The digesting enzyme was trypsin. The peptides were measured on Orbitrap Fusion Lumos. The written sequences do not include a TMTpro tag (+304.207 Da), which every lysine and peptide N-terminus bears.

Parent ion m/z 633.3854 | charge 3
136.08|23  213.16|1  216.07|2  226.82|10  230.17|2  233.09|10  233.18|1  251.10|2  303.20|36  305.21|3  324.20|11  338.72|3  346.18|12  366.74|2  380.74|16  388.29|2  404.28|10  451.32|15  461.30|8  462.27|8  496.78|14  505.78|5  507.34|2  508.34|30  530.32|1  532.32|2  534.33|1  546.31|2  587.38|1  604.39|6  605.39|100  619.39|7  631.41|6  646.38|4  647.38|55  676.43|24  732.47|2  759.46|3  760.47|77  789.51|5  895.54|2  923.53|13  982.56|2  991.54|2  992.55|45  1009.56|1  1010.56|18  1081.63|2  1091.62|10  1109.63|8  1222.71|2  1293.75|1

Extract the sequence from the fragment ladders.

Neutral mass 1897.134 Da (precursor m/z 633.3854, 3+).

y series, reading in from the C-terminus, initial value water plus a proton (19.018):
y1 451.32: +432.30 = K(+304.21)
y2 508.34: +57.02 = G
y3 605.39: +97.05 = P
y4 676.43: +71.04 = A
y5 789.51: +113.08 = L/I
What remains between the final y ion and the whole peptide (MH+)? 1108.63 = an unresolved gap

Reading from the N-terminal end, the b series starts at a proton (1.007):
b1 404.28: +403.27 = V with the terminal +304.21
b2 461.30: +57.02 = G
b3 647.38: +186.08 = W
b4 760.47: +113.09 = L/I
b5 923.53: +163.06 = Y
b6 1010.56: +87.03 = S
b7 1109.63: +99.07 = V
b8 1222.71: +113.08 = L/I
b9 1293.75: +71.04 = A
(MH+ - H2O) less the final b ion: 586.38 = an unresolved gap

Spectrum assigned to VGWLYSVIAPGK (calc. 1897.132 Da). The ladders do not distinguish L from I.

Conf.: very high
Peak annotations: 136.08 is Imm-Y, 213.16 is VI internal, 233.09 is YS-H2O internal, 251.10 is YS internal, 303.20 is y3++, 305.21 is intact tag, 338.72 is y4++, 404.28 is b1, 451.32 is y1, 461.30 is b2, 508.34 is y2, 587.38 is y3-H2O, 605.39 is y3, 619.39 is a3, 647.38 is b3, 676.43 is y4, 732.47 is a4, 760.47 is b4, 789.51 is y5, 895.54 is a5, 923.53 is b5, 992.55 is b6-H2O, 1010.56 is b6, 1081.63 is a7, 1091.62 is b7-H2O, 1109.63 is b7, 1222.71 is b8, 1293.75 is b9